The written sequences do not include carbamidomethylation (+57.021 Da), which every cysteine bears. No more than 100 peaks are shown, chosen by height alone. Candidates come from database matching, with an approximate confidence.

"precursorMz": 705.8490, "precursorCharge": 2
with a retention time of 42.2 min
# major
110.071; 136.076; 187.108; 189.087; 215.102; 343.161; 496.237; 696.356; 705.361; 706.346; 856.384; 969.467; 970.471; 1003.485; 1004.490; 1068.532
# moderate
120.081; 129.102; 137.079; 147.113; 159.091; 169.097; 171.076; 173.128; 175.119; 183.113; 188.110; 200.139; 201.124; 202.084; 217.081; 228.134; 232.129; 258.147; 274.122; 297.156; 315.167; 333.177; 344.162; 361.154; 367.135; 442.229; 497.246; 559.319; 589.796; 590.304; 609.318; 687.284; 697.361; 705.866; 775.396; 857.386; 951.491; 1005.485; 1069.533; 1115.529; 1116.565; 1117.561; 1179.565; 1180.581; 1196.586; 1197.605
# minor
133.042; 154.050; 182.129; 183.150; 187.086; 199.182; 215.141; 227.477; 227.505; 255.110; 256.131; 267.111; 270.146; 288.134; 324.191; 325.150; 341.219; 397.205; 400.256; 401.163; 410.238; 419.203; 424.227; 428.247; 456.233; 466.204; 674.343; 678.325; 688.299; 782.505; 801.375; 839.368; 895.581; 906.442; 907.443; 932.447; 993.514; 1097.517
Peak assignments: 147.11 (y1 +K) | 333.18 (y3 +GE) | 496.24 (y4 +Y) | 609.32 (y5 +L) | 696.36 (y6 +S) | 856.38 (y7 +C) | 969.47 (y8 +L) | 1068.53 (y9 +V) | 1196.59 (y10 +Q) | 215.10 (b2 +DV) | 343.16 (b3 +Q) | 442.23 (b4 +V) | 129.10 (y1-H2O) | 258.15 (y2-H2O) | 839.37 (y7-NH3) | 1179.57 (y10-NH3) | 589.80 (y10-H2O²⁺) | 325.15 (b3-H2O) | 187.11 (a2) | 315.17 (a3) | 173.13 (int(SL-CO)) | 183.11 (int(SL-H2O)) | 200.14 (int(VQ-CO)) | 201.12 (int(SL)) | 228.13 (int(VQ)) | 274.12 (int(LC)) | 341.22 (int(QVL)) | 361.15 (int(LCS)) | 133.04 (imm. C(cam)) | 136.08 (imm. Y) | 137.08 (imm. Y M+1) | 188.11 (a2 M+1) | 344.16 (b3 M+1) | 590.30 (y10-H2O²⁺ M+1) | 697.36 (y6 M+1) | 857.39 (y7 M+1) | 970.47 (y8 M+1) | 1069.53 (y9 M+1)
Best hit: DVQVLCSLYGEK [very high]
Formula: C61H99N15O21S
Intensity explained: 63%
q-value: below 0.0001
Organism: Bos taurus
Residues the ladder does not order: D1-V2, G10-E11
Probable co-eluting peptide: SEEWVDNHLPMTDAELAR [z=3] - 175.12 (y1) | 217.08 (b2) | 559.32 (y5) | 674.34 (y6) | 775.40 (y7) | 1003.49 (y9) | 1116.57 (y10)

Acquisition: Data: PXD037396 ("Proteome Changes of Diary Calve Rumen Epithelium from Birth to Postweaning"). The biological material was derived from Bos taurus. Conditions of this sample: strain: Holstein; material: rumen epithelium. Proteins were subjected to digestion with trypsin. Fragmentation by HCD; spectra measured on Q Exactive HF.